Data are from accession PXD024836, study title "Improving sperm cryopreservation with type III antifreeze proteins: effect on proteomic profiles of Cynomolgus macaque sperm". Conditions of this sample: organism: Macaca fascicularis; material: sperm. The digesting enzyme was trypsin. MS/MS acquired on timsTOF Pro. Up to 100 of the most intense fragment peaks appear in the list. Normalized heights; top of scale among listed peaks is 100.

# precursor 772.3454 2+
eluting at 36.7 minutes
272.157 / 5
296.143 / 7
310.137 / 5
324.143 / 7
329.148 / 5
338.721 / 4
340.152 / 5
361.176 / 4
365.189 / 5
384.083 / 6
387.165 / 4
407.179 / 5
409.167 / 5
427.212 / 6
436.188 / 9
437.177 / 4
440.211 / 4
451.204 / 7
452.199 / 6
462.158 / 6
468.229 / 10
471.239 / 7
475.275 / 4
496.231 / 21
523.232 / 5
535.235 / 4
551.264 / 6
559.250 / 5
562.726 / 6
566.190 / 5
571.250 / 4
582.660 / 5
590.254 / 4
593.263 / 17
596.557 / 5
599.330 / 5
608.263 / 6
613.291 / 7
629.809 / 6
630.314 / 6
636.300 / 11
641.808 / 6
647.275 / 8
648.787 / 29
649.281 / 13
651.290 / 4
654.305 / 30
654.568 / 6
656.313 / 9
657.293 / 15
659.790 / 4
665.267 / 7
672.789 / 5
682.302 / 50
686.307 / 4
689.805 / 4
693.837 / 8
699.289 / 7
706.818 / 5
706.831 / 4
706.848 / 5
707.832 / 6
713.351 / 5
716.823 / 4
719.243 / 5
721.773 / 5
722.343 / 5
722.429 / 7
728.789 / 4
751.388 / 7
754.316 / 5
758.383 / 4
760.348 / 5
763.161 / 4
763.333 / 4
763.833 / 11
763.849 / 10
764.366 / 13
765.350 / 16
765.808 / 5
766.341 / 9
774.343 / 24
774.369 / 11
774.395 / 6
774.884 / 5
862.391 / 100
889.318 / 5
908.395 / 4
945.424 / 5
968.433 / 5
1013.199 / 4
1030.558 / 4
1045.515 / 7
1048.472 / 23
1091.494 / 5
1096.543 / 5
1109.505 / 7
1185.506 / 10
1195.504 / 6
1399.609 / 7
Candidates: {"MVQHWPETVC[Carbamidomethyl]EK": "99%"}
Modifications: carbamidomethylation on C10
Formula: C67H102N18O20S2
Theoretical neutral mass: 1542.6959 Da
Mass error: -12.7 ppm
Neutral mass: 1542.676 Da
Cleavage: one end was not made by the enzyme
Stretches of unproven order: T8-V9, C10-E11
Peak annotations:
mz,ion
862.391,y7+
682.302,b5+
648.787,y10-NH3++
1048.472,y8+
496.231,b4+
593.263,y9++
765.350,y6+
657.293,y10++
636.300,y5+
763.849,prec-NH3++
1185.506,y9+
436.188,y3+
699.289,b11++
452.199,internal-QHW
365.189,internal-VQH
1091.494,b9-NH3+
908.395,b7+
706.831,y11++
763.333,prec-H2O++